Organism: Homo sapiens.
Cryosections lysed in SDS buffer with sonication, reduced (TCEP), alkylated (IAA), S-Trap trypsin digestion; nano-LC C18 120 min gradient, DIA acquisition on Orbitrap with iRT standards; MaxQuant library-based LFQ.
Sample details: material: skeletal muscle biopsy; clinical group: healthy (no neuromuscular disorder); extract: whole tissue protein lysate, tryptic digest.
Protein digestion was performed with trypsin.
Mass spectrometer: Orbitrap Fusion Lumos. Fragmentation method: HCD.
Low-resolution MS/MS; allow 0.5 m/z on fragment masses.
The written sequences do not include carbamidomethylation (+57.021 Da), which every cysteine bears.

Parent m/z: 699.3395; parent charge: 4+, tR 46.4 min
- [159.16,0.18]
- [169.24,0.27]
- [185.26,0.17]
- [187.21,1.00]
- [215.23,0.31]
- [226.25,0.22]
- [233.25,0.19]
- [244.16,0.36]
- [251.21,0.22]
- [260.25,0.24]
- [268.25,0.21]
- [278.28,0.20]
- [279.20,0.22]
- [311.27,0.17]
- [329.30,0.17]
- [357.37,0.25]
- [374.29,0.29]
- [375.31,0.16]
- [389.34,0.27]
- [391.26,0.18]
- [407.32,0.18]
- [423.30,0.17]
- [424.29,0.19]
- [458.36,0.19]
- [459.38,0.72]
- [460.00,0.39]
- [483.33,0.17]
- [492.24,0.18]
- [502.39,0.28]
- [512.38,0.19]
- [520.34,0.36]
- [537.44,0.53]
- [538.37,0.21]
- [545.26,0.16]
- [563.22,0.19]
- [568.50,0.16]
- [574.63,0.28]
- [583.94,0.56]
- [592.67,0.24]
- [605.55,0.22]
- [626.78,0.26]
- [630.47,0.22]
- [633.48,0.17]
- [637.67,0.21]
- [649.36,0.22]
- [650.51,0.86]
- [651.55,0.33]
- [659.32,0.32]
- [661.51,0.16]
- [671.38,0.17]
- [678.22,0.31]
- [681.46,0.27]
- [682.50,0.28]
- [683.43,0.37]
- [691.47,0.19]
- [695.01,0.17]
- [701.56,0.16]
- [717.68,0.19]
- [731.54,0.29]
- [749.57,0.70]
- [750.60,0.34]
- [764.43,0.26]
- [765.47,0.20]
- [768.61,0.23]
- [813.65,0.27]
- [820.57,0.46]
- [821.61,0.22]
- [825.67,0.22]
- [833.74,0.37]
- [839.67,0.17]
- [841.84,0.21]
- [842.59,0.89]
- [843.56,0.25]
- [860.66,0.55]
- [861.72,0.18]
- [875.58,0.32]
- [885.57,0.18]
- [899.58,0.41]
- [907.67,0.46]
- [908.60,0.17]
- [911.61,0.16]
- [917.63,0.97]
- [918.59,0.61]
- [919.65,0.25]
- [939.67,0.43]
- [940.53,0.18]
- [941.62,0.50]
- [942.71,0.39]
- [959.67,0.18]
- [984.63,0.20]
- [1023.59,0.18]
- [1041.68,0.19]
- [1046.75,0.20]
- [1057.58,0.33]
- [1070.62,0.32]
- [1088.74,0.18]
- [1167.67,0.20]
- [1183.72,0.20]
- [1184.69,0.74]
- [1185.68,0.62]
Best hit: YDKIEDM(+15.99)AM(+15.99)MTHLHEPAVLYNLK
Match confidence: moderate
Other possibilities: YDKIEDM(+15.99)AMM(+15.99)THLHEPAVLYNLK (very weak); YDKIEDMAM(+15.99)M(+15.99)THLHEPAVLYNLK (very weak)
These differ only in where the modification sits.
Measured neutral mass: 2793.329 Da
Fragment ions (first sequence):
y2 +LK 260.25
y3 +N 374.29
y4 +Y 537.44
y5 +L 650.51
y6 +V 749.57
y7 +A 820.57
y8 +P 917.63
y8++ 459.38
y9 +E 1046.75
y10 +H 1183.72
y12++ +HL 717.68
y14++ +MT 833.74
b2 +YD 279.20
b3 +K 407.32
b4 +I 520.34
b5 +E 649.36
b6 +D 764.43
b11++ 681.46
b14+++ +HLH 583.94
b15++ +E 939.67
b16+++ +P 659.32
b17++ +A 1023.59
y5-NH3 633.48
y6-H2O 731.54
y8-H2O 899.58
b4-H2O 502.39
a2 251.21
precursor-H2O++++ 695.01
y4 13C 538.37
y5 13C 651.55
y6 13C 750.60
y7 13C 821.61
y8 13C 918.59